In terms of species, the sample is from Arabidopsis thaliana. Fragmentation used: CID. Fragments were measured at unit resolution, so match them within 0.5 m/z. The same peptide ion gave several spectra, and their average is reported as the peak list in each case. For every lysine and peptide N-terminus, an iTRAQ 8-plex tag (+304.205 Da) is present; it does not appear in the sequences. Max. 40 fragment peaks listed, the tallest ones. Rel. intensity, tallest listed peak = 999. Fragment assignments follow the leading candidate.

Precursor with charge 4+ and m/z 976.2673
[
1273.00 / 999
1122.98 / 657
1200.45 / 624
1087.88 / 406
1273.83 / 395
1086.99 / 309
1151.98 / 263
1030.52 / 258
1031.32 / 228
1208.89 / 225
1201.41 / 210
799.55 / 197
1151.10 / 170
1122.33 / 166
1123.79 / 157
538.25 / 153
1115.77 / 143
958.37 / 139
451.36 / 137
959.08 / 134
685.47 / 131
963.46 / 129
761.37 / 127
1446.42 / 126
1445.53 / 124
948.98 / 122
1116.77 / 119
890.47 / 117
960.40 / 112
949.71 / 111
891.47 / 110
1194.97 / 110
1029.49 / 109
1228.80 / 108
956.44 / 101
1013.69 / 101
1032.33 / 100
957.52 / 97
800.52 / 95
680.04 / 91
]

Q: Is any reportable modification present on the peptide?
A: No reportable modification.

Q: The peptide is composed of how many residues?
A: 29 residues long.

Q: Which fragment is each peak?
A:
451.36 y1
538.25 y2
685.47 y3
799.55 y4
1013.69 y6
680.04 y9 2+
958.37 y22 3+
948.98 b14 2+
1086.99 b16 2+
1115.77 b17 2+
1151.10 b18 2+
1208.89 b19 2+
1273.00 b20 2+
1445.53 b23 2+
1030.52 b7 or b15 2+
800.52 y4 iso1

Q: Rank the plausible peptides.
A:
1) AAEDLPEELIFHINYLGADQPTFTLNFSK	0.99